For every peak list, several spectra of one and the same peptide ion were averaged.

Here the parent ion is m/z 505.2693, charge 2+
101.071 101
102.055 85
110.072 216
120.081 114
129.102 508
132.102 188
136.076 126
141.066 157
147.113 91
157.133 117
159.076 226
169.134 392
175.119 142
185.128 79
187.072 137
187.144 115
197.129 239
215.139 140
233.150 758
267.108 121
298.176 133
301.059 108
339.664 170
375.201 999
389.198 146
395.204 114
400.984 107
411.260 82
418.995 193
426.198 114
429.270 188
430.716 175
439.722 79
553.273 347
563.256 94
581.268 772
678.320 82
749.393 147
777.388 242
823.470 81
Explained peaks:
Imm-E	102.055
Imm-H	110.072
y1	132.102
a2	159.076
internal-PV-CO	169.134
b2	187.072
internal-PV	197.129
y2-H2O	215.139
y2	233.150
internal-EH	267.108
internal-PVT	298.176
b6++	339.664
b7++	389.198
internal-KEH	395.204
y4-H2O	411.260
b4-H2O	426.198
y4	429.270
b8-H2O++	430.716
b8++	439.722
a5	553.273
b5-H2O	563.256
b5	581.268
b6	678.320
a7	749.393
b7	777.388
y7	823.470
Shortlist:
  GEKEHPVTL [almost certain]
Modified residues: none | Elemental formula: C44H72N12O15 | Calculated monoisotopic mass: 1008.5240 Da | Share of listed intensity explained: 65% | Species: Escherichia coli

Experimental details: Taxonomy: Escherichia coli. The experiment used HCD for fragmentation.